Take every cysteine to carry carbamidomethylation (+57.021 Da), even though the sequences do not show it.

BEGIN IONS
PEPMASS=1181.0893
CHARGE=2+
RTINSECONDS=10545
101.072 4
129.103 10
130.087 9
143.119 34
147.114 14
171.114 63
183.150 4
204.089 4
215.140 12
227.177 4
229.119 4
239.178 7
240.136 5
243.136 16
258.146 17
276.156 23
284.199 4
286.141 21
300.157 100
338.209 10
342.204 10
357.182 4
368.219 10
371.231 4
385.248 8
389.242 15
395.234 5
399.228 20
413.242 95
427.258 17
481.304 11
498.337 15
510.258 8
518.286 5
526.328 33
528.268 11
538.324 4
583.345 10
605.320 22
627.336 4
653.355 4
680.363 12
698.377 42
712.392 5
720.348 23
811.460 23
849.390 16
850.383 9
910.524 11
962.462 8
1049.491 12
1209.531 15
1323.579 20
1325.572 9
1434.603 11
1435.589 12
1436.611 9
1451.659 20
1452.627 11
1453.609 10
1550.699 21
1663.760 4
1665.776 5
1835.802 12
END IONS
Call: AVELLGDIVQNCSLEDSQ(+0.98)IEK
Confidence in the match: firm, 99%
Mass error: +9.5 ppm; Intensity explained: 80%; Cleavages seen: 19 of 20; Source protein: Cytochrome b-c1 complex subunit 1, mitochondrial (UQCRC1, P31930); Protein positions: 143-163; Neutral mass: 2360.164 Da
Fragment matches: 300.16: b3; 413.24: b4; 171.11: b2; 698.38: b7; 143.12: a2; 526.33: b5; 720.35: y6; 276.16: y2; 811.46: b8; 605.32: y5; 286.14: internal LGD; 1550.70: y13; 1451.66: y12; 1323.58: y11; 399.23: internal LLGD; 258.15: y2-H2O; 243.14: internal EL; 849.39: y7; 389.24: y3; 1209.53: y10; 147.11: y1; 215.14: internal EL-CO; 680.36: b7-H2O; 1049.49: y9; 1434.60: y12-NH3; 910.52: b9; 129.10: y1-H2O; 583.35: b6; 342.20: internal VEL; 130.09: y1-NH3; 962.46: y8; 385.25: a4; 518.29: y4; 395.23: b4-H2O; 227.18: internal LL; 229.12: internal VE; 284.20: internal LLG; 101.07: imm Q; 371.23: y3-H2O

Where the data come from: Species: Homo sapiens. Sample conditions: method: Q Exactive, LC-MS/MS. The digesting enzyme was trypsin. Fragmentation type: HCD.